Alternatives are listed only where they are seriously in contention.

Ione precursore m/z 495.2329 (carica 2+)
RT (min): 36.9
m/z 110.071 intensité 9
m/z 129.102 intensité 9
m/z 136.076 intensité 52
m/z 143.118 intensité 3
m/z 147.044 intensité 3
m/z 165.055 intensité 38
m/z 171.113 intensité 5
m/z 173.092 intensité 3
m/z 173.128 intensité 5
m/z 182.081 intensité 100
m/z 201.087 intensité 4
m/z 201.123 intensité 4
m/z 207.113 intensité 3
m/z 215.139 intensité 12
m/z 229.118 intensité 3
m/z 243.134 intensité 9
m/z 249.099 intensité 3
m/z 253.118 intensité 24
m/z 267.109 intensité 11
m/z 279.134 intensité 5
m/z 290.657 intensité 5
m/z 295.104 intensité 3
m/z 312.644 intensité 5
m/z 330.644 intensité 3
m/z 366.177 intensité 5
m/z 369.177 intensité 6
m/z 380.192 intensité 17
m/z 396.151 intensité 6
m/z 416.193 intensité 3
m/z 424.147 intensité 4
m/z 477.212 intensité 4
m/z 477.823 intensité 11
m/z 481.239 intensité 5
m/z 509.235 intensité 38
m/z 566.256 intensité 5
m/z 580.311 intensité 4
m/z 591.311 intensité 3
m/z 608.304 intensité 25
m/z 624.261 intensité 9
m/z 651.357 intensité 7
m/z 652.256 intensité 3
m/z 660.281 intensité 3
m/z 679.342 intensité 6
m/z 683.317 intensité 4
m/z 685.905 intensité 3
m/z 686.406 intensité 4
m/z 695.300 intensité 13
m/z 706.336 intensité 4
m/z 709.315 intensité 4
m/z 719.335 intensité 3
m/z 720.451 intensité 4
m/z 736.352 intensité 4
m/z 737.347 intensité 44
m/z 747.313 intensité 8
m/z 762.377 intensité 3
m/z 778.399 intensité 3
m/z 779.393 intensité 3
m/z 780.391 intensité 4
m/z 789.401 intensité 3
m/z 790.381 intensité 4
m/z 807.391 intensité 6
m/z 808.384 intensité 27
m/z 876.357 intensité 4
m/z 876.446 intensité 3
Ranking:
1) IEHEVEAY 0.99
Modifications: none | Mass error: +1.1 ppm | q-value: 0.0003 | Protein match: Dynamin-3 (DNM3, Q9UQ16)
Peak assignments: 110.071 immonium H | 136.076 immonium Y | 173.092 int. EA-CO | 182.081 y1 | 201.087 int. EA | 201.123 int. EV-CO | 215.139 a2 | 229.118 int. EV | 243.134 b2 | 249.099 int. EH-H2O | 253.118 y2 | 267.109 int. EH | 366.177 int. HEV | 369.177 b6 2+ | 380.192 b3 | 396.151 int. EHE | 481.239 a4 | 509.235 b4 | 580.311 a5 | 608.304 b5 | 719.335 b6-H2O | 737.347 b6 | 780.391 a7 | 808.384 b7

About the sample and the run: Sample from Homo sapiens. Sample conditions: extract: HLA-I bound peptides (immunoprecipitation). The samples were not digested with a protease. The fragmentation method was HCD, and the measurements were made on Orbitrap Fusion Lumos.